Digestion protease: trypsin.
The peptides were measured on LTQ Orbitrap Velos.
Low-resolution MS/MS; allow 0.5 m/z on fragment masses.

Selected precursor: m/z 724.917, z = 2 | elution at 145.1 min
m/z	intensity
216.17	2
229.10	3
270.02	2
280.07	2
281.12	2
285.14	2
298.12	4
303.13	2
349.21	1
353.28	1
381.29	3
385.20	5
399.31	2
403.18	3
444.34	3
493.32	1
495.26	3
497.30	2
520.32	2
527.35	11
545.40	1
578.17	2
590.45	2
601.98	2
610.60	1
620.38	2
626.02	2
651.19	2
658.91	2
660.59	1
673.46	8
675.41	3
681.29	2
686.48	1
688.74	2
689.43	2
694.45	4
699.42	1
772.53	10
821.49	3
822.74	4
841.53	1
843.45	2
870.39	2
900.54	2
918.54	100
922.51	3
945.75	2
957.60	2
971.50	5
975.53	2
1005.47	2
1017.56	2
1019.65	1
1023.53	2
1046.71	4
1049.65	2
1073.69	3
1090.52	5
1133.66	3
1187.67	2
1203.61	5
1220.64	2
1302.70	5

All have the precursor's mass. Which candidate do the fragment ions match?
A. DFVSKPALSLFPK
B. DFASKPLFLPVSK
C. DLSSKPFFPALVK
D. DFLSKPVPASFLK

The answer is C, DLSSKPFFPALVK. Matched b and y ions stand at 2 for A, 3 for B, 16 for C and 5 for D.

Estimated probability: 99%
Marked peaks:
| m/z | ion |
|---|---|
| 918.54 | y8 |
| 527.35 | y5 |
| 385.20 | b4-H2O |
| 1302.70 | b12 |
| 1090.52 | b10 |
| 1203.61 | b11 |
| 298.12 | b3-H2O |
| 1046.71 | y9 |
| 922.51 | b8 |
| 1133.66 | y10 |
| 821.49 | y7 |
| 403.18 | b4 |